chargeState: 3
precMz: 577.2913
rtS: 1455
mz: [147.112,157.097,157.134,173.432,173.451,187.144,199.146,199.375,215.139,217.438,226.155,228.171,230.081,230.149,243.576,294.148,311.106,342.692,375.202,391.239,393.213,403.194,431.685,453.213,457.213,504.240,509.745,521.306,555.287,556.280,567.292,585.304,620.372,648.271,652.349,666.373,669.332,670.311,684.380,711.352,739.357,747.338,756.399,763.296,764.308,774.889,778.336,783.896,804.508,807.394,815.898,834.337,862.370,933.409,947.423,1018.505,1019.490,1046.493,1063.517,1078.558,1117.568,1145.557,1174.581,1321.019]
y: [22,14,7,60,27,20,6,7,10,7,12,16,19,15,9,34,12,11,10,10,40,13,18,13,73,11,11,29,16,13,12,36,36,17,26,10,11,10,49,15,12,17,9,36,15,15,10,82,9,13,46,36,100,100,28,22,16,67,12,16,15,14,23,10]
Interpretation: VGGDRFDDAIVKYM(ox)K
Confidence in the match: high, 99%
Could also be: -
Elemental formula: C76H120N20O24S
Precursor error: +0.9 ppm
Matched intensity: 58%
Bonds covered: 10 of 14
Source protein: Cell shape-determining protein MreB (mreB1, Q18CM0)
Protein positions: 180-194
Taxon: Clostridioides difficile
Measured neutral mass: 1728.852 Da
Order not shown by the fragments: G3-D7
Peak labels: b9 at 933.41 | b8 at 862.37 | y14-CH4SO++ at 783.90 | y3 at 457.21 | b10 at 1046.49 | y5 at 684.38 | y14++ at 815.90 | y3-CH4SO at 393.21 | y4 at 585.30 | y5-CH4SO at 620.37 | y2 at 294.15 | y4-CH4SO at 521.31 | y1 at 147.11 | b8++ at 431.69 | b7 at 747.34 | int(VK) at 228.17 | y2-CH4SO at 230.15 | a11 at 1117.57 | b11 at 1145.56 | b2 at 157.10 | y14-NH3++ at 807.39 | y4-H2O at 567.29 | int(YM(ox)) at 311.11 | y5++ at 342.69

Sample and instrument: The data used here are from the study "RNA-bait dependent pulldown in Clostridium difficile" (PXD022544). Species of origin: Clostridioides difficile 630. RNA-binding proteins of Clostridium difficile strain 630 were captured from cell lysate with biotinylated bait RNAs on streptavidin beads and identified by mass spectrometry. enzyme=trypsin. Note that the data were acquired on Orbitrap Fusion with HCD fragmentation.